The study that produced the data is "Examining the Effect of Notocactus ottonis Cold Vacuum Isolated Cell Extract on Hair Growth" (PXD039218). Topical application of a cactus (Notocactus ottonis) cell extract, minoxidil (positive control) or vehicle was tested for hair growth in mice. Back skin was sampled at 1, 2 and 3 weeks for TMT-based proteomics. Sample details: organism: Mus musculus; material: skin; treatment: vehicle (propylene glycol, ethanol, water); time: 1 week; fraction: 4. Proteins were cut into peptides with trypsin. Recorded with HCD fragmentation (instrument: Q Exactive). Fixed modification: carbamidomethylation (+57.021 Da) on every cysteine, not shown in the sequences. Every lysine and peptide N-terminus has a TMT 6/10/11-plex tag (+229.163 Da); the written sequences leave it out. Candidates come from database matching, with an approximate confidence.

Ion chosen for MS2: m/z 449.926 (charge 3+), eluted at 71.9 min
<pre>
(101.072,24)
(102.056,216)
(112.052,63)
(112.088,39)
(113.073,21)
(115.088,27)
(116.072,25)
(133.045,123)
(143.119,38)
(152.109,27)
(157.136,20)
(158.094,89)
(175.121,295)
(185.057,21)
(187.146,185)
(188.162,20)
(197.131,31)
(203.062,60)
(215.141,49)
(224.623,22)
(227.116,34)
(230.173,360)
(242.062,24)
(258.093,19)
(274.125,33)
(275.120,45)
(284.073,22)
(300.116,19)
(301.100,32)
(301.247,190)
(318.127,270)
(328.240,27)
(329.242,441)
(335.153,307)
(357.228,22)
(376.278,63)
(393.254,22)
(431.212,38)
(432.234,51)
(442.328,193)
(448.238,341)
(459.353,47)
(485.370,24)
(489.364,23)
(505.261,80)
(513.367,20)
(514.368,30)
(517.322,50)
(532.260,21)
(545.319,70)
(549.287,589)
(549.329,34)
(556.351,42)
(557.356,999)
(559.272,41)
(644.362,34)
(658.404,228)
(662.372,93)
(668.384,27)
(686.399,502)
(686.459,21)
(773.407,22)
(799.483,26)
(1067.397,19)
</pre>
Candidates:
#1 VLDEITLCR, weak, 60%
#2 VLDELTLCR, very weak, 35%
Leucine and isoleucine cannot be told apart here.
Neutral mass: 1346.756 Da
Annotation, assuming the first: [(102.056, "imm. E"), (112.088, "imm. R-NH3"), (133.045, "imm. C(cam)"), (158.094, "y_1-NH3"), (175.121, "y_1"), (187.146, "internal-IT-CO"), (197.131, "internal-IT-H2O"), (215.141, "internal-IT"), (224.623, "y_3++"), (230.173, "whole tag"), (274.125, "internal-LC"), (301.247, "a_1"), (318.127, "y_2-NH3"), (329.242, "b_1"), (335.153, "y_2"), (431.212, "y_3-NH3"), (442.328, "b_2"), (448.238, "y_3"), (532.260, "y_4-NH3"), (549.287, "y_4"), (557.356, "b_3"), (644.362, "y_5-H2O"), (658.404, "a_4"), (662.372, "y_5"), (668.384, "b_4-H2O"), (686.399, "b_4"), (773.407, "y_6-H2O"), (799.483, "b_5")]